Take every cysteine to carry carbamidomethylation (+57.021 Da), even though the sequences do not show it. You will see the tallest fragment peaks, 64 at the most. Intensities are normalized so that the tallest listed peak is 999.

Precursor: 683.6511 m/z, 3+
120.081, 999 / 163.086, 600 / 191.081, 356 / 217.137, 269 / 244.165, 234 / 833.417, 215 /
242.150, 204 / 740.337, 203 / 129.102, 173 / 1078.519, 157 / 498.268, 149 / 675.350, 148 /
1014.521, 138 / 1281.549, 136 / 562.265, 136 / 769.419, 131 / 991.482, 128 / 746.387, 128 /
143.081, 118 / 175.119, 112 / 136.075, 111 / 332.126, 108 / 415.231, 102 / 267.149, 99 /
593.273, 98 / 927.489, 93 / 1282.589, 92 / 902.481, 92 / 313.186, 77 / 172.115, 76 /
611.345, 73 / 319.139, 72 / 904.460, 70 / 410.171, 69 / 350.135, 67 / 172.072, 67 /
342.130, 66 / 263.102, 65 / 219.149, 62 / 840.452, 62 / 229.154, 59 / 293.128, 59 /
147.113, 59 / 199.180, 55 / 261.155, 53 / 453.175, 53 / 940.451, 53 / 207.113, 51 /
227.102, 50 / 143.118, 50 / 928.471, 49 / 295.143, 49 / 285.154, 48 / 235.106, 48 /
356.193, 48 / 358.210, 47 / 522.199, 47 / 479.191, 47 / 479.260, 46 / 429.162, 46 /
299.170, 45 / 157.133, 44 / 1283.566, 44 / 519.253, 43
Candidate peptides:
1) [+43.0058]-FFDSFGNLSSASAIM[+15.9949]GNPK: leaning, 75%
Peaks accounted for: {"147.113": "y1 +K", "244.165": "y2 +P", "358.210": "y3 +N", "415.231": "y4 +G", "562.265": "y5 +M[+15.9949]", "675.350": "y6 +I", "746.387": "y7 +A", "833.417": "y8 +S", "904.460": "y9 +A", "991.482": "y10 +S", "1078.519": "y11 +S", "191.081": "b1 +[+43.0058]-F", "453.175": "b3 +FD", "129.102": "y1-H2O", "498.268": "y5-CH4SO", "769.419": "y8-CH4SO", "840.452": "y9-CH4SO", "927.489": "y10-CH4SO", "1014.521": "y11-CH4SO", "522.199": "b4-H2O", "163.086": "a1", "172.072": "int(GN)", "207.113": "int(SF-CO)", "235.106": "int(SF)", "263.102": "int(FD)", "285.154": "int(GNL)", "319.139": "int(FGN)", "332.126": "int(FDS-H2O)", "350.135": "int(FDS)", "120.081": "imm(F)"}

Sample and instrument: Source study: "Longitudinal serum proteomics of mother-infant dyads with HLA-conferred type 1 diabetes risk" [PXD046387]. The biological source of the sample is Homo sapiens. Serum proteomes were profiled longitudinally in mother-infant dyads with HLA-conferred type 1 diabetes susceptibility, where infants were weaned to extensively hydrolyzed or regular infant formula. Maternal samples were taken in pregnancy, at delivery and postpartum, and infant samples from cord blood onward, to study feeding effects, dyad correlations and perinatal and age-related changes. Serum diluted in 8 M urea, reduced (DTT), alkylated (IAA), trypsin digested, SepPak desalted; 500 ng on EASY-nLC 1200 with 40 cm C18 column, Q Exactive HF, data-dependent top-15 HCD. Conditions of this sample: material: cord blood serum; clinical group: HLA-conferred type 1 diabetes risk; time: birth. Proteolytic enzyme: trypsin. Fragmentation was carried out by HCD, with Q Exactive HF as the instrument.